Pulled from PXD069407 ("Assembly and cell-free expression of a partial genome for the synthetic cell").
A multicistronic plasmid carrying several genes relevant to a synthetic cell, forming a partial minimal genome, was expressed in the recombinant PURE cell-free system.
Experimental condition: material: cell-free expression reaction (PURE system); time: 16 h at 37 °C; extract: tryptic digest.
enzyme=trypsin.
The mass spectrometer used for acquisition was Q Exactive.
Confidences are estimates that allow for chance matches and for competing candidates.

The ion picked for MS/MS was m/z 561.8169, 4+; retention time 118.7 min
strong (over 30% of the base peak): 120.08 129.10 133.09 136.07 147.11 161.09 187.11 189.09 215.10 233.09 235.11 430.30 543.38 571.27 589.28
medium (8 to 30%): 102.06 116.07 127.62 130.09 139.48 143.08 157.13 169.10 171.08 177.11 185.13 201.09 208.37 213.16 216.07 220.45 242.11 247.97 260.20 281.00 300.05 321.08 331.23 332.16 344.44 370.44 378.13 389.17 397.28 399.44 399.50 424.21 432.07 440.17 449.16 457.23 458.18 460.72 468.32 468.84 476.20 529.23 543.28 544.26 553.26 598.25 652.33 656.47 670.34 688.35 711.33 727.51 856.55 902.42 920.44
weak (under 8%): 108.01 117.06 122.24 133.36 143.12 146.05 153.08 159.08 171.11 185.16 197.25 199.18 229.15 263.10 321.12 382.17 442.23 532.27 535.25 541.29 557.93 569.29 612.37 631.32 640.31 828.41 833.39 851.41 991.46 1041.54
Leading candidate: VDFDADKLKENLEALLVALK
ID confidence: 0.90
Formula: C102H170N24O32 | Monoisotopic mass: 2243.2413 Da | Matched intensity: 25% | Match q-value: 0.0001 | Stretches of unproven order: V1-D2, F3-L12
Labelled peaks: imm. E at 102.06, imm. F at 120.08, y1-H2O at 129.10, y1-NH3 at 130.09, y1 at 147.11, a2 at 187.11, b2 at 215.10, y2 at 260.20, y3 at 331.23, int. DFD at 378.13, int. ALLV at 397.28, y4 at 430.30, y5 at 543.38, y6 at 656.47, y7 at 727.51, y8 at 856.55